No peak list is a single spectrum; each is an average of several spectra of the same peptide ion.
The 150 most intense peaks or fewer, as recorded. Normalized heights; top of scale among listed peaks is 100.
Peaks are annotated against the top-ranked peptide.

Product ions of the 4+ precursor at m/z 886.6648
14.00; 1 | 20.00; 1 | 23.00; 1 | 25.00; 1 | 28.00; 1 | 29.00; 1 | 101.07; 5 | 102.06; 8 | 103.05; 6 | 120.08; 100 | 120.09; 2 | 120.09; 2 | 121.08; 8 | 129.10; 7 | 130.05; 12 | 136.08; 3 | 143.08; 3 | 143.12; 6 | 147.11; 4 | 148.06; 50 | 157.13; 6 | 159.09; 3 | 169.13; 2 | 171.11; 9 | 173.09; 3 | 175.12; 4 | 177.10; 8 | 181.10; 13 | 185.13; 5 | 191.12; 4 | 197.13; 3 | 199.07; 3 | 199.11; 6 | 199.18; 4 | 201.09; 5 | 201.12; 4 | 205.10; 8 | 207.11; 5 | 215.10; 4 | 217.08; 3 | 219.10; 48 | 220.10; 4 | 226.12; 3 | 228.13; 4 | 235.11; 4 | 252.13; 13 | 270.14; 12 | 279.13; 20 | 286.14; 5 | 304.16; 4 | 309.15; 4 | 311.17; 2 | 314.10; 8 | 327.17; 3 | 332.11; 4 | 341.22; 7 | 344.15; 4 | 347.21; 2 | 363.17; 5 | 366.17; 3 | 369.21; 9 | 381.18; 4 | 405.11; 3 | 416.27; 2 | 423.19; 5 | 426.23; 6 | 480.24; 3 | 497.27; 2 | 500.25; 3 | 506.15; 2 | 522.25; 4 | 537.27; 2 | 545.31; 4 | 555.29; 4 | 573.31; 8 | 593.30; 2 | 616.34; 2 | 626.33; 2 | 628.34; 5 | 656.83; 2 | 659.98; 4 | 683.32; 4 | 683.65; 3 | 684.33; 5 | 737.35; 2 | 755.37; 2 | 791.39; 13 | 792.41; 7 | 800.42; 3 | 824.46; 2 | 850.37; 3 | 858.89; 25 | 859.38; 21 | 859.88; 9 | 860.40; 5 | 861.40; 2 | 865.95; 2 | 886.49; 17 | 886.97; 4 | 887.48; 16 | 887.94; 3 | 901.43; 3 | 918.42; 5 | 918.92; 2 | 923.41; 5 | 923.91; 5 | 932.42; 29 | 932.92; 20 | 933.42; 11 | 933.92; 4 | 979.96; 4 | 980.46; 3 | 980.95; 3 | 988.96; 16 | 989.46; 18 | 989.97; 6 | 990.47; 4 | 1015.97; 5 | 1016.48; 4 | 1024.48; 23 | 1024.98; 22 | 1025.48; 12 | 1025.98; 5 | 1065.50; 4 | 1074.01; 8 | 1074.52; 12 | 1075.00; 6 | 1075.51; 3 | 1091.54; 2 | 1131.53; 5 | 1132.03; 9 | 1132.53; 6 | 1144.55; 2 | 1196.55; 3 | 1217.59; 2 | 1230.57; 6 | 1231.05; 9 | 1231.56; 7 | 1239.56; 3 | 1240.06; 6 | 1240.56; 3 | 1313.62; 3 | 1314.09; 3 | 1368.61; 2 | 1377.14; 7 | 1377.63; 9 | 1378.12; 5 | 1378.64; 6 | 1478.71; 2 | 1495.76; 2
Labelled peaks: imm(Q) (101.07), imm(E) (102.06), imm(F) (120.08), imm(F) isotope (121.08), y1-18 (130.05), b2 (143.08), int. AV-28 (143.12), y1 (148.06), int. LA-28 (157.13), imm(W) (159.09), int. PV-28 (169.13), int. AV (171.11), int. TA (173.09), int. GF-28 (177.10), int. PT-18 (181.10), int. LA (185.13), int. PV (197.13), int. ES-18 (199.07), int. PT (199.11), y2-18 (201.09), int. GF (205.10), int. SF-28 (207.11), int. VD (215.10), int. ES (217.08), y2 (219.10), y2 isotope (220.10), int. QP (226.12), int. AVG (228.13), int. SF (235.11), int. PTA-18 (252.13), int. PTA (270.14), int. AVD (286.14), int. VGF (304.16), int. QPT-18 (309.15), int. PVN (311.17), int. DES-18 (314.10), int. QPT (327.17), int. DES (332.11), int. VDE (344.15), int. SFQ (363.17), y3 (366.17), int. PTAV (369.21), int. C[Carbamidomethyl]ED (405.11), y4 (423.19), int. PTAVG (426.23), b5 (500.25), int. TC[Carbamidomethyl]ED (506.15), y5 (522.25), int. PTAVGF (573.31), y6 (593.30), b6 (628.34), b12(2+) (656.83), b18(3+) (683.32), b18(3+) isotope (683.65), y8 (791.39), y8 isotope (792.41), b8 (824.46), b15-17(2+) (850.37), b15(2+) (858.89), b15(2+) isotope (859.38), b15(2+) 2nd isotope (859.88), b15(2+) 3rd isotope (860.40), y9-18 (901.43), b24(3+) (918.42), b16-18(2+) (923.41), b16-18(2+) isotope (923.91), b16(2+) (932.42), b16(2+) isotope (932.92), b16(2+) 2nd isotope (933.42), b16(2+) 3rd isotope (933.92), b17-18(2+) (979.96), b17-18(2+) isotope (980.46), b17-18(2+) 2nd isotope (980.95), b17(2+) (988.96), b17(2+) isotope (989.46), b17(2+) 2nd isotope (989.97), b17(2+) 3rd isotope (990.47), b18-17(2+) (1015.97), b18-17(2+) isotope (1016.48), b18(2+) (1024.48), b18(2+) isotope (1024.98), b18(2+) 2nd isotope (1025.48), b18(2+) 3rd isotope (1025.98), b19-17(2+) (1065.50), b19(2+) (1074.01), b19(2+) isotope (1074.52), b19(2+) 2nd isotope (1075.00), b19(2+) 3rd isotope (1075.51), b20(2+) (1131.53), b20(2+) isotope (1132.03), b20(2+) 2nd isotope (1132.53), b22-18(2+) (1230.57), b22-17(2+) (1231.05), b22-17(2+) isotope (1231.56), b22(2+) (1239.56), b22(2+) isotope (1240.06), b22(2+) 2nd isotope (1240.56), b24-17(2+) (1368.61), b24(2+) (1377.14), b24(2+) isotope (1377.63), b24(2+) 2nd isotope (1378.12), b24(2+) 3rd isotope (1378.64)
Candidate peptides:
* AADNKKPVNSWTC[Carbamidomethyl]EDFLAVDESFQPTAVGFAE, 0.99
Theoretical neutral mass: 3542.6300 Da
Intensity explained: 83%
Protein's organism: Escherichia coli

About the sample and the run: Sample source (organism): Escherichia coli. Dissociation method: HCD.